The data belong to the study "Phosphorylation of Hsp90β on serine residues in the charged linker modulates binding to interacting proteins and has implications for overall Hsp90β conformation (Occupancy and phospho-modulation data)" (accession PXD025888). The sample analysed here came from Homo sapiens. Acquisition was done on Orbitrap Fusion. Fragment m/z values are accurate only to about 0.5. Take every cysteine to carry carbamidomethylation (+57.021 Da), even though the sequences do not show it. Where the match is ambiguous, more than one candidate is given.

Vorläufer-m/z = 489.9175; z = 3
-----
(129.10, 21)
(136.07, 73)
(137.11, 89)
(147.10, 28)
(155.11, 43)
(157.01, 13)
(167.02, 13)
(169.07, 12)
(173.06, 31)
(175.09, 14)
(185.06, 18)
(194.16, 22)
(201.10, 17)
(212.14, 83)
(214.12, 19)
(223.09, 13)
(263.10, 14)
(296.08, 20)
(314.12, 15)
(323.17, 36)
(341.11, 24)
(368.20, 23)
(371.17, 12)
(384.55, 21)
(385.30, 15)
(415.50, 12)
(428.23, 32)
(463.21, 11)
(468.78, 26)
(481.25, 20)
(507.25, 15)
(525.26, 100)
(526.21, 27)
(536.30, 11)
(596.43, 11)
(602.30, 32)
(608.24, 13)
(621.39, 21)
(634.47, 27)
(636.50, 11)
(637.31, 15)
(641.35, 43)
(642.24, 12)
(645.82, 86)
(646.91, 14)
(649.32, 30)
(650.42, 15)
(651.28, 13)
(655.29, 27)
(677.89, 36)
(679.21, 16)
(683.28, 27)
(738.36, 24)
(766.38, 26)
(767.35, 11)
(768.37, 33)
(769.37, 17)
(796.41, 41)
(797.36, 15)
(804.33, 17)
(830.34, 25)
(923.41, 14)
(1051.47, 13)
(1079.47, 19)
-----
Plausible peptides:
* ISNR[Label:13C(6)15N(4)]PAFM[Oxidation]PSEGK[Label:13C(6)15N(2)] (prob. 0.50)
* LSNR[Label:13C(6)15N(4)]PAFM[Oxidation]PSEGK[Label:13C(6)15N(2)] (prob. 0.50)
Assigned peaks, assuming the first: 137.11 = y1-H2O+; 155.11 = y1+; 173.06 = a2+; 194.16 = y2-H2O+; 201.10 = b2+; 212.14 = y2+; 263.10 = y5++; 323.17 = y3-H2O+; 341.11 = y3+; 428.23 = y4+; 463.21 = b4-H2O+ or b8-H2O++; 481.25 = b4+; 507.25 = y5-H2O+; 525.26 = y5+; 526.21 = y5+ M+1; 634.47 = y11++; 649.32 = b6+; 650.42 = b6+ M+1; 655.29 = y6-NH3+; 677.89 = y12++; 796.41 = b7+; 797.36 = b7+ M+1